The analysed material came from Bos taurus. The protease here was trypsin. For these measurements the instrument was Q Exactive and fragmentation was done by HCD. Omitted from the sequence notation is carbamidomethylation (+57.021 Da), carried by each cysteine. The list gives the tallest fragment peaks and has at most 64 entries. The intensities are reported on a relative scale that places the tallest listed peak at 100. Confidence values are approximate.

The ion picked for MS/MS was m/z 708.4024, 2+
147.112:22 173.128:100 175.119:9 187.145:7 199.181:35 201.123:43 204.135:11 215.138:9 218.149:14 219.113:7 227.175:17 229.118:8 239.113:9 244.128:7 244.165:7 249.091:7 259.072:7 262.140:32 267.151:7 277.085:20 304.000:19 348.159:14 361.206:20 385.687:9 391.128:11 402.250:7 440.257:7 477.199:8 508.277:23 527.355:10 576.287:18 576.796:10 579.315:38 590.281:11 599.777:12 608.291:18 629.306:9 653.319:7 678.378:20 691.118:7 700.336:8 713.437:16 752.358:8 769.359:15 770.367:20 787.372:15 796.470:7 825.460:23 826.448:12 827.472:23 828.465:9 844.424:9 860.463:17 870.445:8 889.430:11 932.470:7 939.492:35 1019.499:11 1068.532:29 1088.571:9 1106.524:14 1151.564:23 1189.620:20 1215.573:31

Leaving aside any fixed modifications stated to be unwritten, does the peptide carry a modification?
Yes, it carries oxidation on M6.

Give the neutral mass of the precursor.
Subtract 1.00728 from the m/z and multiply the result by 2: 1414.790 Da.

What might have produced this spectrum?
ILTDIM[+15.9949]WPVIAK, 99%

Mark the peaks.
y1 +K	147.11
y2 +A	218.15
y5 +PVI	527.36
y6 +W	713.44
y7 +M[+15.9949]	860.46
y9 +DI	1088.57
y10 +T	1189.62
b2 +IL	227.18
y2-NH3	201.12
y7-CH4SO	796.47
a2	199.18
Another precursor seems to contribute: TVM[+15.9949]ENFVAFVDK, 2+, precursor 708.35. Ions: y2 262.14, b3 348.16, y3 361.21, b4 477.20, y4 508.28, y5 579.32, y6 678.38, y8 939.49, y9 1068.53, y10 1215.57